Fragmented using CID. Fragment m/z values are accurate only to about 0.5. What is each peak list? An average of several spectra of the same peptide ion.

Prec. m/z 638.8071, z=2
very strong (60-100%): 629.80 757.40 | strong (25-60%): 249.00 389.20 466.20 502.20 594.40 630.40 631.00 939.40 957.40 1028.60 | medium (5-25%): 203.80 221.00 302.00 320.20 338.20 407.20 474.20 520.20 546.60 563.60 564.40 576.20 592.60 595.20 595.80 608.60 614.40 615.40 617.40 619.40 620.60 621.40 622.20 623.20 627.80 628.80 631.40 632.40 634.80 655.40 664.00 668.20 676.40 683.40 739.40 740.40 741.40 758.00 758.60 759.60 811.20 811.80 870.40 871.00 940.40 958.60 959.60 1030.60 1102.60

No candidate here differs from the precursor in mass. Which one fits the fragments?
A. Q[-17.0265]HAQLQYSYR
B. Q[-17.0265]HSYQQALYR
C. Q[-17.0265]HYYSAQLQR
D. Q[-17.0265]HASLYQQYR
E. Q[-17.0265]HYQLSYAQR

D
Matched b and y fragment ions: 7 for A, 5 for B, 4 for C, 15 for D and 4 for E.

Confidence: confident
Peak assignments: {"221.00": "a2", "249.00": "b2", "302.00": "b3-18", "320.20": "b3 or y2-18", "338.20": "y2", "389.20": "b4-18", "407.20": "b4", "466.20": "y3", "502.20": "b5-18", "520.20": "b5", "576.20": "y4-18", "594.40": "y4", "629.80": "precursor-18(2+)", "683.40": "b6", "757.40": "y5", "811.20": "b7", "870.40": "y6", "939.40": "b8", "940.40": "b8 13C", "957.40": "y7", "958.60": "y7 13C", "1028.60": "y8", "1102.60": "b9"}